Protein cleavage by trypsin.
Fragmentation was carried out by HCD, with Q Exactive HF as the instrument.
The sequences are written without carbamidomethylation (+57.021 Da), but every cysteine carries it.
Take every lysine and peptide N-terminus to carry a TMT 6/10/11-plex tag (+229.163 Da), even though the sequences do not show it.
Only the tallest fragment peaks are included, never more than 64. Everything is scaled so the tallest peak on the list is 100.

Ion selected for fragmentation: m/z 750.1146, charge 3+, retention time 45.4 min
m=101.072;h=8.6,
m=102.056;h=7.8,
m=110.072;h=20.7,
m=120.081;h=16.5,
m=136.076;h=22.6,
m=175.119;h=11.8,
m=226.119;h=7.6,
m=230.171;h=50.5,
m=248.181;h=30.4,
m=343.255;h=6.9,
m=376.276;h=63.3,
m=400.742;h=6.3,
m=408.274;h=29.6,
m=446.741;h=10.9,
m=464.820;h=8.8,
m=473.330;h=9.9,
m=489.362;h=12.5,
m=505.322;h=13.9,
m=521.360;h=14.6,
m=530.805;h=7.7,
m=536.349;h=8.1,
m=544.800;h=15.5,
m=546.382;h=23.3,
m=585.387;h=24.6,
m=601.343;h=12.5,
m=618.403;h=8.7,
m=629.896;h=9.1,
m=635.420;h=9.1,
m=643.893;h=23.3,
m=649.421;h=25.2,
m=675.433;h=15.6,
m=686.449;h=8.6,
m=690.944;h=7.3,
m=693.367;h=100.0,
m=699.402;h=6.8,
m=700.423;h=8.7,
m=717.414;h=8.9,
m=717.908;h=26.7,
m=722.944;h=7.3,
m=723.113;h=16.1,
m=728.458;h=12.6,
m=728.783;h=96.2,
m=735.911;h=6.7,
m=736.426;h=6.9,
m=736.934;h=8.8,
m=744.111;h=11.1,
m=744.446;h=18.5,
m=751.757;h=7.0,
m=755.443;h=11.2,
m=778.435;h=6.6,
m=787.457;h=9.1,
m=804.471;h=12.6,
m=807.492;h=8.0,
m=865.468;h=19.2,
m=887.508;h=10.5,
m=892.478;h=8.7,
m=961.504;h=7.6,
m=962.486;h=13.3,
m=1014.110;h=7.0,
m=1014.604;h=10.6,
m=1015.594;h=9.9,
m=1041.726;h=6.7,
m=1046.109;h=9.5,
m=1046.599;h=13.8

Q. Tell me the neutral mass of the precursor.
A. 2247.322 Da; that is (m/z − 1.00728) times 3.

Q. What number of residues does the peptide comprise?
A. Number of residues: 13.

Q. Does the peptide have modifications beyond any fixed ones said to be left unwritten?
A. Yes, it bears oxidation on M8.

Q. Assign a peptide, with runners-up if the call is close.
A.
1) IKDLLQQM[+15.9949]EEGLK - very high

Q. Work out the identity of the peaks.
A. 728.783 is precursor-CH4SO+++ | 376.276 is y1 | 230.171 is intact tag | 408.274 is b3++ | 649.421 is b7++ | 585.387 is b6++ | 546.382 is y3 | 744.446 is precursor-NH3+++ | 675.433 is y4 | 521.360 is b5++ | 804.471 is y5 | 489.362 is y2 | 744.111 is precursor-H2O+++ | 887.508 is y6-CH4SO | 787.457 is b9++ | 717.414 is y10++ | 464.820 is b4++ | 101.072 is Imm-Q | 102.056 is Imm-E | 722.944 is b8++ | 343.255 is b1 | 1041.726 is b5 | 778.435 is b9-H2O++

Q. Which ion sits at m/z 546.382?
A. That peak, m/z 546.382, is y3: the last 3 residues (GLK), charge 1+.

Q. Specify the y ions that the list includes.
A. y1, y2, y3, y4, y5 and y10.

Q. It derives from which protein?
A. LanC like glutathione S-transferase 2 (Lancl2, A0ABK0LJ32), residues 145 to 157 (not unique: other genes encoding it, 1).

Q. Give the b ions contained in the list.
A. b1, b3, b4, b5, b6, b7, b8 and b9.